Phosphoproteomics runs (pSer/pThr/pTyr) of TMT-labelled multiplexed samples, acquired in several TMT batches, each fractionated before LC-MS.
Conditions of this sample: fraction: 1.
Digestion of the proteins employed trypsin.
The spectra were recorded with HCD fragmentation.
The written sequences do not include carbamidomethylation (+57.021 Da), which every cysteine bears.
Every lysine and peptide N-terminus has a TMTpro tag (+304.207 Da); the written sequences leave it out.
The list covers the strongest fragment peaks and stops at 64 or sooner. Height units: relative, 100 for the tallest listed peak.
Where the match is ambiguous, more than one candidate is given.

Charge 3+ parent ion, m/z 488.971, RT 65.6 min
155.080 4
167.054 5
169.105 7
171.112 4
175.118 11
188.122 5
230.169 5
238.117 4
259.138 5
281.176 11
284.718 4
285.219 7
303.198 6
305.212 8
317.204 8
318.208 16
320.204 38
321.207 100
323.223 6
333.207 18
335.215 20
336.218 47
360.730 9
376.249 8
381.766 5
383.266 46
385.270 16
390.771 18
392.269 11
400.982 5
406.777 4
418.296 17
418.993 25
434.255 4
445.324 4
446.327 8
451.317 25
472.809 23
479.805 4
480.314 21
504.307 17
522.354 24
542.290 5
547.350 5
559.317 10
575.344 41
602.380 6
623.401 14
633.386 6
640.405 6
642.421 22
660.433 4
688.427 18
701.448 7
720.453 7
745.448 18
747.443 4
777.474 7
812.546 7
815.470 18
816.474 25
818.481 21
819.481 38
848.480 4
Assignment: AQALGPTAK
Probability: 0.99
Modified residues: only the fixed ones | Measured neutral mass: 1463.891 Da | Specificity: one end was not made by the enzyme | Residues the ladder does not order: none
Explained peaks:
155.080 4 unassigned
167.054 5 unassigned
169.105 7 unassigned
171.112 4 unassigned
175.118 11 unassigned
188.122 5 unassigned
230.169 5 unassigned
238.117 4 unassigned
259.138 5 unassigned
281.176 11 unassigned
284.718 4 unassigned
285.219 7 unassigned
303.198 6 y3-H2O²⁺
305.212 8 cleaved tag
317.204 8 unassigned
318.208 16 unassigned
320.204 38 unassigned
321.207 100 unassigned
323.223 6 unassigned
333.207 18 unassigned
335.215 20 unassigned
336.218 47 unassigned
360.730 9 y4²⁺
376.249 8 b1
381.766 5 unassigned
383.266 46 unassigned
385.270 16 unassigned
390.771 18 unassigned
392.269 11 unassigned
400.982 5 unassigned
406.777 4 unassigned
418.296 17 unassigned
418.993 25 unassigned
434.255 4 unassigned
445.324 4 unassigned
446.327 8 unassigned
451.317 25 y1
472.809 23 unassigned
479.805 4 unassigned
480.314 21 unassigned
504.307 17 b2
522.354 24 y2
542.290 5 unassigned
547.350 5 a3
559.317 10 unassigned
575.344 41 b3
602.380 6 unassigned
623.401 14 y3
633.386 6 unassigned
640.405 6 unassigned
642.421 22 unassigned
660.433 4 a4
688.427 18 b4
701.448 7 unassigned
720.453 7 y4
745.448 18 b5
747.443 4 unassigned
777.474 7 y5
812.546 7 unassigned
815.470 18 unassigned
816.474 25 unassigned
818.481 21 unassigned
819.481 38 unassigned
848.480 4 unassigned